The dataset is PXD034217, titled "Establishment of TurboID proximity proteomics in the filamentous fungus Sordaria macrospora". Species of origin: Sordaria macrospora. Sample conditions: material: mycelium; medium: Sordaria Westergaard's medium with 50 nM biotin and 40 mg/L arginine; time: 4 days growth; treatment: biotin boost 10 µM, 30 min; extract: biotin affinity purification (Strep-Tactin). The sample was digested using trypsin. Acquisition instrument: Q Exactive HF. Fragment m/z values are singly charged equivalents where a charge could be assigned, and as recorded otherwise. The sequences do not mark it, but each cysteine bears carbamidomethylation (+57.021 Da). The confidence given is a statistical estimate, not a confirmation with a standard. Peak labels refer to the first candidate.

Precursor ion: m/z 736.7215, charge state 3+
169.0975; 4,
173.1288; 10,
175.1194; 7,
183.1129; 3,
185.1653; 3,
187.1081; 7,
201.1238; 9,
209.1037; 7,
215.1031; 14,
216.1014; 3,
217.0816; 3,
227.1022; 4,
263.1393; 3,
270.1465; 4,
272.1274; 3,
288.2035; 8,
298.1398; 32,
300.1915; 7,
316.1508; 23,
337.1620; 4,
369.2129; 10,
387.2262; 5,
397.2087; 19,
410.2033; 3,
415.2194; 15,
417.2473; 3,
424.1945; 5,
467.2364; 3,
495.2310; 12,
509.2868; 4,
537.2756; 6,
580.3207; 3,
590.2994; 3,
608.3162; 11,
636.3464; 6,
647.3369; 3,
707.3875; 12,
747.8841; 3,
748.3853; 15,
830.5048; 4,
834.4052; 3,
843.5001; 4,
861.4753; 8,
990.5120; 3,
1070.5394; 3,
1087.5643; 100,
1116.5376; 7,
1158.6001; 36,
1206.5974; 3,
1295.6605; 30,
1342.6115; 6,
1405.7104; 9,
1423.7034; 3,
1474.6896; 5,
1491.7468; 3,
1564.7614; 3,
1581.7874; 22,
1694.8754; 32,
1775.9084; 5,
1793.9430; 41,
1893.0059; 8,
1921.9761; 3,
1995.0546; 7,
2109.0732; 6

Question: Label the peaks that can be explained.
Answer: 169.10 = int(AP) | 173.13 = int(TV-CO) | 175.12 = y1 | 183.11 = int(TV-H2O) | 187.11 = a2 | 201.12 = int(TV) | 209.10 = int(HA) | 215.10 = b2 | 217.08 = int(DT) | 227.10 = int(PE) | 288.20 = y2 | 298.14 = b3-H2O | 300.19 = int(TVV) | 316.15 = b3 | 337.16 = int(AQH) | 387.23 = a4 | 397.21 = b4-H2O | 415.22 = b4 | 417.25 = y3 | 424.19 = int(SAQH) | 647.34 = y5 | 747.88 = y13++ | 748.39 = y6 | 861.48 = y7 | 990.51 = y8 | 1070.54 = y9-NH3 | 1087.56 = y9 | 1158.60 = y10 | 1295.66 = y11 | 1405.71 = y12-H2O | 1564.76 = y14-NH3 | 1581.79 = y14 | 1694.88 = y15 | 1793.94 = y16 | 1893.01 = y17 | 2109.07 = y19

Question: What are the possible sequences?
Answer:
1) VDTVVISAQHAPEITTEELR 99%

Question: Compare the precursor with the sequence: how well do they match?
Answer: A theoretical m/z of 736.7217 puts the error at -0.3 ppm.

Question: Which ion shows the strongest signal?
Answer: The peak at m/z 1087.5643 is the ion y9, which here means the last 9 residues (PEITTEELR), charge 1+.